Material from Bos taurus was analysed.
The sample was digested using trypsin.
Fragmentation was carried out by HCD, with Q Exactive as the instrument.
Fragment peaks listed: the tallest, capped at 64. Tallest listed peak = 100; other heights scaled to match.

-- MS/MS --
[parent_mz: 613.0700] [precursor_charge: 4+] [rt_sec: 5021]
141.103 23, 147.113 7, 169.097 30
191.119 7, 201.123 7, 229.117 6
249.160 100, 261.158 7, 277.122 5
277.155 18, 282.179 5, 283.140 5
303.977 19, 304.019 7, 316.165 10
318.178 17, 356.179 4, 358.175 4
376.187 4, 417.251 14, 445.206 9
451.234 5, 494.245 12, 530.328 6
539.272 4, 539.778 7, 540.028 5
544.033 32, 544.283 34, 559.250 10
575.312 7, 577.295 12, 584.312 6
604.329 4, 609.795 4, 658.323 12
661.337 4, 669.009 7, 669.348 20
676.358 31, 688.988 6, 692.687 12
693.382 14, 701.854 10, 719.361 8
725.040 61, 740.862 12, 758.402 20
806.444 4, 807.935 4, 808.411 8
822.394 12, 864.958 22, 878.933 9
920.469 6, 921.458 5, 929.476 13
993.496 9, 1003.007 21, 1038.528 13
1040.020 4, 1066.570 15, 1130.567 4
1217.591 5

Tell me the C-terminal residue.
Lysine, i.e. K.

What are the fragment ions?
m/z 147.11: y1
m/z 261.16: y2
m/z 318.18: y3
m/z 417.25: y4
m/z 530.33: y5
m/z 693.38: y6
m/z 808.41: y7
m/z 993.50: y9
m/z 1130.57: y10
m/z 1217.59: y11
m/z 701.85: y12^2+
m/z 758.40: y13^2+
m/z 807.94: y14^2+
m/z 864.96: y15^2+
m/z 929.48: y16^2+
m/z 1003.01: y17^2+
m/z 669.01: y17^3+
m/z 1038.53: y18^2+
m/z 692.69: y18^3+
m/z 725.04: y19^3+
m/z 544.03: y19^4+
m/z 277.16: b2
m/z 878.93: b15^2+
m/z 676.36: y6-NH3
m/z 920.47: y16-H2O^2+
m/z 249.16: a2
m/z 141.10: int. PA-CO
m/z 169.10: int. PA
m/z 282.18: int. LPA
m/z 316.17: int. PAF
m/z 445.21: int. PAFE
m/z 559.25: int. PAFEN
m/z 658.32: int. PAFENV
m/z 544.28: y19^4+ 13C

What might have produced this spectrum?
{"YLPAFENVLK[Carbamidomethyl]SHGQDYLVGNK": "90%"}